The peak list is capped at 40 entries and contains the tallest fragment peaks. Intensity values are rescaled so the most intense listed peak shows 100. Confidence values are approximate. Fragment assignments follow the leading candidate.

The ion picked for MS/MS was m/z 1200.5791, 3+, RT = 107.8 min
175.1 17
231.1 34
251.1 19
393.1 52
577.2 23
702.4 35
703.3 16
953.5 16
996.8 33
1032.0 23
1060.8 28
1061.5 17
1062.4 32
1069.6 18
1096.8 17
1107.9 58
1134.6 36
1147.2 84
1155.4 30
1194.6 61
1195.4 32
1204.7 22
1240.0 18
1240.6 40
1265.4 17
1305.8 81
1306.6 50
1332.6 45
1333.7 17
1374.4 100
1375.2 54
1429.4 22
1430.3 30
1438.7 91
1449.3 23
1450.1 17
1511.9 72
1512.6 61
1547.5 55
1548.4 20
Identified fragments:
- y1, 175.1
- y6, 702.4
- y11, 1332.6
- y18 2+, 1096.8
- y21 2+, 1240.6
- y22 2+, 1305.8
- y23 2+, 1374.4
- y24 2+, 1438.7
- y25 2+, 1511.9
- y26 2+, 1547.5
- y28 3+, 1107.9
- b3, 393.1
- b5, 577.2
- b18 2+, 1060.8
- b19 2+, 1134.6
- y24-H2O 3+, 953.5
- a2, 251.1
- b17 2+ or y16 2+, 996.8
- parent-H2O 3+, 1194.6
- y6 isotope, 703.3
- y11 isotope, 1333.7
Best candidate: FMNLAFQHMADTAERLN[Deamidated]EFPEQFEPLFGLR
Estimated confidence: 65%
Alternatives: FMNLAFQHMADTAERLNEFPEQFEPLFGLR selected as M+1, probability 15%
Neutral mass: 3598.715 Da

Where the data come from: Cleaved with trypsin. Acquisition: HCD on Orbitrap Fusion. Fragment masses are of low resolution, good to about 0.5 m/z.